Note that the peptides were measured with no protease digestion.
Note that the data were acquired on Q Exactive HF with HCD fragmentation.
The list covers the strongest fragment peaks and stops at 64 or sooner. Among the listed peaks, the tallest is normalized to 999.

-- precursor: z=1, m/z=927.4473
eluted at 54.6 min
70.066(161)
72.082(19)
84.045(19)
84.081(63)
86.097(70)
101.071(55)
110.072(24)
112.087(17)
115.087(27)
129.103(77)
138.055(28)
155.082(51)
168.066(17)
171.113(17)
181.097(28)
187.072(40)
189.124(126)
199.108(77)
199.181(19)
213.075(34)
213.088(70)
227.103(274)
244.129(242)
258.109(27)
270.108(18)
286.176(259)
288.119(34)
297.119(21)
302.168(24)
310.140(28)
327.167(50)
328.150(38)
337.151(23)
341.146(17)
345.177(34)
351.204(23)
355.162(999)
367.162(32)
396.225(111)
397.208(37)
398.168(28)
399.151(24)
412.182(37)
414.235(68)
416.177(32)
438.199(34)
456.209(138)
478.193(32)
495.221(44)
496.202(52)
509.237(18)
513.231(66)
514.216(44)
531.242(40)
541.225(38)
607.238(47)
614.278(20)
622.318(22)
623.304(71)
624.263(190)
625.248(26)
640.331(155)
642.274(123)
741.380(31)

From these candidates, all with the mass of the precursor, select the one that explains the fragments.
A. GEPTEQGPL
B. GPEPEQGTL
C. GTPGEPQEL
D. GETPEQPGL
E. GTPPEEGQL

Candidate D. Totals of matched b and y ions: 6 for A, 1 for B, 0 for C, 9 for D and 0 for E.

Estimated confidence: confident
Fragment ions:
- immonium P, 70.066
- immonium E-H2O, 84.045
- immonium L/I, 86.097
- immonium Q, 101.071
- y2-H2O, 171.113
- b2, 187.072
- y2, 189.124
- y3, 286.176
- b3, 288.119
- internal-ETP-H2O, 310.140
- internal-ETP, 328.150
- internal-PEQ-H2O, 337.151
- internal-PEQ, 355.162
- b4-H2O, 367.162
- y4-H2O, 396.225
- y4-NH3, 397.208
- internal-EQPG, 412.182
- y4, 414.235
- internal-TPEQ, 456.209
- b5-H2O, 496.202
- internal-PEQPG, 509.237
- b5, 514.216
- a6, 614.278
- y6-H2O, 622.318
- y6-NH3, 623.304
- b6-H2O, 624.263
- b6-NH3, 625.248
- y6, 640.331
- b6, 642.274
- y7, 741.380